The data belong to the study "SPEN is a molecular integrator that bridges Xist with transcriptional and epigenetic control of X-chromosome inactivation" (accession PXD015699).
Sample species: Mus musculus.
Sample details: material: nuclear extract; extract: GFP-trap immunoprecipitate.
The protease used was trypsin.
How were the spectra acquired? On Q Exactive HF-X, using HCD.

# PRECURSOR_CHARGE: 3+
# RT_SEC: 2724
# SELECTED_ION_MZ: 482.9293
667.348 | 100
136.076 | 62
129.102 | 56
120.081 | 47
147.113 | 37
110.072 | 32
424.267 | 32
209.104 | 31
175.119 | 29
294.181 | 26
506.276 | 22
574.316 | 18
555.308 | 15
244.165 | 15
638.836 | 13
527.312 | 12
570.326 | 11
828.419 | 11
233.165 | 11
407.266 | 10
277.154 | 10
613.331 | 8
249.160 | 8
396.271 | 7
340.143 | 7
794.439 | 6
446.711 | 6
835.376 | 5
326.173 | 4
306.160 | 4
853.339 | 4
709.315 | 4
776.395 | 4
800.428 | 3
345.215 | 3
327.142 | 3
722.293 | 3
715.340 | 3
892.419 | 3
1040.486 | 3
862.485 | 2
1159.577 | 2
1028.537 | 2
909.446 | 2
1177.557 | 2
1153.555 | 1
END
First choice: IGEERATAISLMR
Match confidence: 99%
Chemical formula: C60H107N19O20S; Precursor mass error: +0.0 ppm; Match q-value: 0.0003; Precursor neutral mass: 1445.766 Da; Order taken from the database: E4-R5, A6-A8
Peak identities:
- y12++, 667.348
- y1, 175.119
- y4, 506.276
- y10++, 574.316
- y11++, 638.836
- b8, 828.419
- y2, 306.160
- a8, 800.428
- y8, 862.485
- b10, 1028.537